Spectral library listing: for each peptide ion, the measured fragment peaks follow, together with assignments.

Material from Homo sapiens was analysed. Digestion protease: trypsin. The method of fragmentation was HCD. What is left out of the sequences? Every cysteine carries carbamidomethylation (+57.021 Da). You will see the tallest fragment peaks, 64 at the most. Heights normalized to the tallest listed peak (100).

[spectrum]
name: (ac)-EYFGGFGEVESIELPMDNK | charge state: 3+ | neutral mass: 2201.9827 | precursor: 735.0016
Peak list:
    159.091 15
    173.128 14 = internal-SI-CO
    175.118 10
    185.164 12
    187.071 11 = internal-GE
    187.107 7
    201.122 20 = internal-SI
    213.123 5
    213.159 8
    215.139 9 = internal-IE-CO
    229.118 11 = internal-EV
    231.116 4
    235.107 8
    240.134 13
    243.134 10 = internal-IE
    258.145 9
    260.196 4
    261.155 21 = y2+
    271.108 8
    289.117 8
    298.139 8
    299.100 4
    302.640 5 = y5++
    307.128 22 = a2+
    317.112 10 = b2-H2O+
    330.166 9 = internal-ESI
    335.121 23 = b2+
    339.202 10
    344.125 13 = internal-PMD
    376.182 13 = y3+
    458.167 4 = internal-PMDN
    459.154 4
    464.180 4 = b3-H2O+
    476.179 4
    482.190 10 = b3+
    521.199 9 = b4-H2O+
    578.225 12 = b5-H2O+
    586.268 8 = y5-H2O+
    587.252 10 = y5-NH3+
    596.234 8 = b5+
    604.275 100 = y5+
    688.398 10
    717.358 28 = y6+
    743.305 8 = b6+
    800.318 4 = b7+
    812.430 9
    828.391 12 = y7-H2O+
    840.424 8
    846.397 35 = y7+
    911.498 7
    929.349 17
    930.368 8
    959.484 9 = y8+
    1021.511 10
    1028.430 4 = b9+
    1031.539 15
    1046.518 15 = y9+
    1121.578 5
    1122.074 7
    1175.565 9 = y10+
    1177.570 4
    1186.610 6
    1189.623 8
    1291.640 10
ID confidence: 0.99

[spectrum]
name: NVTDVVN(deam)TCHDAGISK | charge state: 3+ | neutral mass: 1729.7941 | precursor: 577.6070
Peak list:
    110.072 5 = imm H
    124.076 2
    127.087 19
    129.103 14 = y1-H2O+
    130.087 5 = y1-NH3+
    136.076 2
    141.103 22
    147.113 9 = y1+
    169.098 26
    171.077 5
    171.150 4
    186.125 100 = a2+
    187.109 8 = internal-DV-CO
    197.093 5 = b2-NH3+
    214.120 20 = b2+
    215.103 5 = internal-DV
    216.136 8 = y2-H2O+
    217.083 22 = internal-TD
    221.085 9
    234.146 17 = y2+
    239.096 9
    268.979 2
    281.052 2
    281.114 2
    285.011 20
    298.140 6 = b3-NH3+
    299.062 11
    315.167 2 = b3+
    316.151 26 = internal-VTD
    326.136 6
    344.978 2
    355.071 56
    364.192 4 = y7++
    404.252 5 = y4+
    415.038 2
    418.997 2
    475.290 16 = y5+
    495.222 4
    543.236 2 = y10-H2O++
    543.732 4 = y10-NH3++
    552.247 10 = y10++
    590.316 9 = y6+
    593.272 2 = y11-NH3++
    601.778 10 = y11++
    629.205 2
    651.314 8 = y12++
    655.248 2
    700.235 2
    708.826 4 = y13++
    727.378 13 = y7+
    756.299 2
    759.353 10 = y14++
    827.334 2
    853.321 2
    870.356 5
    888.388 11
    989.442 11
    1068.471 2
    1085.479 6 = y10-H2O+
    1086.461 10 = y10-NH3+
    1103.486 25 = y10+
    1114.447 2
    1202.548 9 = y11+
    1284.553 4
ID confidence: 0.99

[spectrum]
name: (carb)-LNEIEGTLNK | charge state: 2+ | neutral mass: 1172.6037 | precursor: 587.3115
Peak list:
    102.055 9 = imm E
    110.072 7
    129.103 100 = a1+
    130.087 6 = y1-NH3+
    147.113 16 = y1+
    157.098 45 = b1+
    158.097 11
    166.673 3
    175.120 6
    183.114 9
    211.108 4
    215.140 8 = internal-TL
    216.100 6 = internal-NE-CO
    221.128 4
    226.083 12 = internal-NE-H2O
    226.120 14
    228.135 36 = internal-LN
    229.119 6
    243.136 5 = internal-EI
    243.146 4 = a2+
    244.094 42 = internal-NE
    244.130 7 = y2-NH3+
    254.151 7 = internal-GTL-H2O
    261.157 31 = y2+
    270.109 7 = internal-EGT-H2O
    271.141 33 = b2+
    272.163 4 = internal-GTL
    288.121 7 = internal-EGT
    300.157 5 = internal-IEG
    312.157 14
    325.638 3
    337.187 4
    340.152 12
    355.200 5
    357.179 28 = internal-NEI
    374.241 17 = y3+
    383.157 9 = b3-NH3+
    383.195 8
    400.184 31 = b3+
    407.232 9
    425.241 13
    458.950 3
    463.210 12
    468.248 6
    475.290 8 = y4+
    480.218 3
    497.237 3
    513.266 6 = b4+
    514.300 5 = y5-H2O+
    532.311 38 = y5+
    581.258 5
    622.604 3
    643.346 20 = y6-H2O+
    644.325 5 = y6-NH3+
    647.275 13
    661.355 62 = y6+
    760.358 5
    774.440 37 = y7+
    885.472 5 = y8-H2O+
    903.487 13 = y8+
    956.515 7
    987.484 3
    1000.496 6 = y9-NH3+
    1017.528 18 = y9+
ID confidence: 0.99

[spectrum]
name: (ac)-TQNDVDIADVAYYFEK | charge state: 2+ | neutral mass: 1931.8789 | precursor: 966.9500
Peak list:
    136.075 51 = imm Y
    138.055 8
    138.766 8
    143.081 20
    147.112 15 = y1+
    161.091 17
    169.133 11
    173.128 40
    175.119 15
    183.149 10
    185.092 12
    195.076 10
    197.129 10
    197.184 9
    199.108 37
    200.140 11
    201.123 18
    211.143 11
    213.087 9
    215.139 11
    226.119 16
    242.150 14
    243.110 11 = internal-QN
    244.128 19 = a2+
    254.113 92 = b2-H2O+
    258.143 13 = y2-H2O+
    272.123 41 = b2+
    276.156 9 = y2+
    294.179 9
    324.357 8
    368.153 11 = b3-H2O+
    392.163 46
    423.221 35 = y3+
    441.234 36
    479.189 12
    483.183 74 = b4-H2O+
    484.180 11
    501.194 22 = b4+
    551.255 13
    586.285 38 = y4+
    619.751 11
    654.302 18
    715.281 12 = b6+
    717.674 11
    749.349 41 = y5+
    771.380 16
    820.385 50 = y6+
    859.937 14
    874.385 11
    878.433 15
    974.460 12
    1034.468 14 = y8+
    1035.491 15
    1105.521 95 = y9+
    1218.605 22 = y10+
    1270.574 13
    1331.670 13
    1332.647 17
    1333.640 100 = y11+
    1361.615 13
    1432.684 14 = y12+
    1541.783 12
    1547.737 17 = y13+
    1661.746 35 = y14+
ID confidence: 0.99

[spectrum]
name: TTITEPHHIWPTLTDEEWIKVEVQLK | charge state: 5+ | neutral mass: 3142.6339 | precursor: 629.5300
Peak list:
    110.072 25 = imm H
    112.076 27
    120.081 21
    129.102 58 = y1-H2O+
    130.065 32
    130.086 93 = y1-NH3+
    147.113 32 = y1+
    157.097 44
    159.091 85 = imm W
    171.113 25
    175.107 57 = a2+
    181.097 31
    185.092 32 = b2-H2O+
    187.144 49 = internal-TI-CO
    197.128 34 = internal-TI-H2O
    201.124 22
    203.103 83 = b2+
    215.139 33 = internal-TI
    217.081 29 = internal-TD
    231.097 19 = internal-TE
    235.120 31 = internal-PH
    255.020 19
    260.197 31 = y2+
    273.029 33
    284.009 27
    298.175 30 = b3-H2O+
    315.040 23
    372.179 26 = internal-PHH
    374.119 20 = internal-DEE
    422.267 18 = y7++
    471.988 23
    485.261 32 = internal-PHHI
    487.324 45 = y4+
    496.994 43
    503.255 18
    571.850 34 = y9++
    594.810 16
    608.810 26 = b10++
    616.365 44 = y5+
    627.358 19
    636.372 18 = y10++
    643.343 18
    671.341 34 = internal-PHHIW
    691.890 16 = y11-H2O++
    697.436 18
    698.854 38 = b12-H2O++
    700.893 49 = y11++
    715.343 26
    715.452 63
    758.407 58 = y12++
    808.931 100 = y13++
    828.434 23
    843.533 88 = y7+
    851.434 20
    865.471 39 = y14++
    901.439 23
    907.490 17 = y15-NH3++
    920.993 23
    955.515 30 = y16-H2O++
    956.632 34
    964.524 20 = y16++
    1014.521 21
    1030.529 29 = b9+
    1216.606 20 = b10+
ID confidence: 0.90

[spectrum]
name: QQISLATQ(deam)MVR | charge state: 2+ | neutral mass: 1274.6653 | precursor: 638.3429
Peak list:
    110.073 8
    120.082 6
    128.083 8
    129.067 10
    129.104 15
    146.094 12
    147.114 6
    173.130 10 = internal-IS-CO
    175.121 19 = y1+
    183.114 4 = internal-IS-H2O
    187.073 4
    187.146 6
    199.182 7
    201.125 9 = internal-IS
    211.121 12
    212.105 8
    215.141 6
    239.116 37 = b2-H2O+
    240.100 37 = b2-NH3+
    257.126 22 = b2+
    274.190 4 = y2+
    286.140 4
    325.190 13
    352.202 10 = b3-H2O+
    353.183 14 = b3-NH3+
    370.213 5 = b3+
    405.231 12 = y3+
    422.207 28
    439.232 4 = b4-H2O+
    440.217 14 = b4-NH3+
    448.208 4
    477.208 7
    490.705 4
    491.208 10
    500.212 10
    500.712 10
    505.261 6
    525.253 5
    530.245 7
    534.273 8 = y4+
    535.292 8
    564.741 4
    565.235 6
    573.247 5
    573.748 30
    574.249 32
    575.244 5
    607.325 7
    614.277 4
    620.836 15
    628.780 8
    629.346 71 = p-H2O++
    635.324 35 = y5+
    688.347 4 = y6-H2O+
    706.362 78 = y6+
    720.409 6
    819.446 34 = y7+
    821.425 5
    848.468 7
    888.470 6 = y8-H2O+
    905.499 5
    906.479 100 = y8+
    1019.565 71 = y9+
    1049.493 5
ID confidence: 0.99